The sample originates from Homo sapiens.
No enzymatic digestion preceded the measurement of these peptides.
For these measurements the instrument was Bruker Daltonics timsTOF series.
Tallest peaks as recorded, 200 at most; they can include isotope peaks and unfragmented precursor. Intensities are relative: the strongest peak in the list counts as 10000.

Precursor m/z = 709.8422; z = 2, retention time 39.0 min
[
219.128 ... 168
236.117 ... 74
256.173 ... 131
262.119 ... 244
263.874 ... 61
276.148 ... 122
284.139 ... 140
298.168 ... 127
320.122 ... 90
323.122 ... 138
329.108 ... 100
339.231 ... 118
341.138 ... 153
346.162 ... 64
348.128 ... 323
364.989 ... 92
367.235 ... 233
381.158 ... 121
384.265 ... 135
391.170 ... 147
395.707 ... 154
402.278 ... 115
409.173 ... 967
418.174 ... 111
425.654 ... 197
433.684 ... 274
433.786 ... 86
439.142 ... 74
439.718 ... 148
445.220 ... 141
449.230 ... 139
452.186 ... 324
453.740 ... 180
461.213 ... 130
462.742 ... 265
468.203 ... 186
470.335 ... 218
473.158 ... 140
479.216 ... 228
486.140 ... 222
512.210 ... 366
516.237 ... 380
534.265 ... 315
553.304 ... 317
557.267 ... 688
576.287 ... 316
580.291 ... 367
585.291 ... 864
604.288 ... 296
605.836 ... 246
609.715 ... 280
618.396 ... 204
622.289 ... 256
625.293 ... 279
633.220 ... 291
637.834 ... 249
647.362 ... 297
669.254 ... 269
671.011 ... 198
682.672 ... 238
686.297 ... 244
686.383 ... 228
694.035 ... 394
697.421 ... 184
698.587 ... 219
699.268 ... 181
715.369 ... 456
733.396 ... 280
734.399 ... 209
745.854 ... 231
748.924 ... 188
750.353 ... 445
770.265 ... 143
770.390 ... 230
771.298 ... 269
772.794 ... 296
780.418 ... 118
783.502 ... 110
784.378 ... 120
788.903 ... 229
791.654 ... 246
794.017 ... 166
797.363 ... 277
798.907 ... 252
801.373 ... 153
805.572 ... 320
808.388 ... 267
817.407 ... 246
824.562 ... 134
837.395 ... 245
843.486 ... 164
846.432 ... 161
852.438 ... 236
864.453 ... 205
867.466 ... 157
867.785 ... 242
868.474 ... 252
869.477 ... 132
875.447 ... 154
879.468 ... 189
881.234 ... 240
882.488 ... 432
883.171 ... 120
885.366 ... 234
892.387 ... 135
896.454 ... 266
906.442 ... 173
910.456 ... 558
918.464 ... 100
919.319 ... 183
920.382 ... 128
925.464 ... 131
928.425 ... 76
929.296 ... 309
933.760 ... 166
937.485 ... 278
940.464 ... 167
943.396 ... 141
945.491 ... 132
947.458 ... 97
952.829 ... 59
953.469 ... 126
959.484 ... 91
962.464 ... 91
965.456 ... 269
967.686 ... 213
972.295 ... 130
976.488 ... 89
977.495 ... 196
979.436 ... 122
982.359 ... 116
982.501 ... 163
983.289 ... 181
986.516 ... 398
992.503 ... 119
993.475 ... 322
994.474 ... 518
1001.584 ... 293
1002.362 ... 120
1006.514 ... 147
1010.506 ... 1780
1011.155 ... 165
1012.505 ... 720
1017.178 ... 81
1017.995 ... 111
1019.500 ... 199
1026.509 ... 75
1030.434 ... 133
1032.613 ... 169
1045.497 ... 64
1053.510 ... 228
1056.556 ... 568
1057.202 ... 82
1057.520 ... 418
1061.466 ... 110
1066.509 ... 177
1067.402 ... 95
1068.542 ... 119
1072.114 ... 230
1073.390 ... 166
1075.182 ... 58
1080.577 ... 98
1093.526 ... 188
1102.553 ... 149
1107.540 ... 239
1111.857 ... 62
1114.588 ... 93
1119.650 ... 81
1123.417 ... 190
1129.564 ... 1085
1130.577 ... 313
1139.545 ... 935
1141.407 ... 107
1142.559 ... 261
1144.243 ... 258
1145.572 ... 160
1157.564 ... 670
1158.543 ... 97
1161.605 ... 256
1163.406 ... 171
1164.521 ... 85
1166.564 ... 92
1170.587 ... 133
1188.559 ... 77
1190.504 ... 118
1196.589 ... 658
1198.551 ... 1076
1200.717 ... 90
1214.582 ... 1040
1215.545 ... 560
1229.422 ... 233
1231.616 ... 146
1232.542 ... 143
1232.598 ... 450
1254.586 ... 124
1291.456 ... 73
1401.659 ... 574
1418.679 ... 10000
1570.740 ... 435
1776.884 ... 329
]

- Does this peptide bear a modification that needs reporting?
  Negative.

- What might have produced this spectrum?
  RVKDFSYNFGW
Assignment confidence: near certain, 99%

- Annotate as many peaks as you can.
  256.173 b2, 262.119 y2, 367.235 b3-NH3, 384.265 b3, 391.170 y3-H2O, 409.173 y3, 439.718 b7-H2O++, 669.254 y5-NH3, 686.297 y5, 715.369 b6-H2O, 733.396 b6, 734.399 b6 M+1, 868.474 a7, 869.477 a7 M+1, 896.454 b7, 920.382 y7, 982.501 a8, 992.503 b8-H2O, 993.475 b8-NH3, 1010.506 b8, 1129.564 a9, 1130.577 a9 M+1, 1139.545 b9-H2O, 1157.564 b9, 1196.589 b10-H2O, 1214.582 b10, 1418.679 prec

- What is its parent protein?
  Toll-like receptor 4 (TLR4, O00206), residues 322 to 332.

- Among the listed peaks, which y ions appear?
  y2, y3, y5 and y7.

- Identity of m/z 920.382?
  Assignment for m/z 920.382: y7, i.e. the last 7 residues (FSYNFGW), charge 1+.

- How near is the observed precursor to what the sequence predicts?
  Against the calculated m/z of 709.8462, the error is -5.7 ppm.